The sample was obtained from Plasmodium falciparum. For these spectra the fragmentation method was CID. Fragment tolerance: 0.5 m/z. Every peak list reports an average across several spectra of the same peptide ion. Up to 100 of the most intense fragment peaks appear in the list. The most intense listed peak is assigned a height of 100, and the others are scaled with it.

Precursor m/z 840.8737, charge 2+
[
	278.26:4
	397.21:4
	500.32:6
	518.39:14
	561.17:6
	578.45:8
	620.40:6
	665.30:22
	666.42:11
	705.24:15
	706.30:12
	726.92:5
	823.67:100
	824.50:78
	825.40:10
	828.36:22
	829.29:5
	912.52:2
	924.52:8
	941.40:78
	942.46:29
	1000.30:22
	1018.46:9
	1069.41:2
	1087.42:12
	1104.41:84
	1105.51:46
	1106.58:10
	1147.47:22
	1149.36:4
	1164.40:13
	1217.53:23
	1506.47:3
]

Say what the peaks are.
y4-NH3+ at 500.32, y7-NH3+ at 924.52, y7+ at 941.40, y7+ iso1 at 942.46, b8-NH3+ at 1000.30, y8-NH3+ at 1087.42, y8+ at 1104.41, y8+ iso1 at 1105.51, b9-NH3+ at 1147.47, b9+ at 1164.40, y9+ at 1217.53, b12+ at 1506.47

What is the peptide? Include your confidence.
GEYNLYNYFNNNR, probability 99%

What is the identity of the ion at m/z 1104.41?
m/z 1104.41: y8+, the last 8 residues (YNYFNNNR), charge 1+.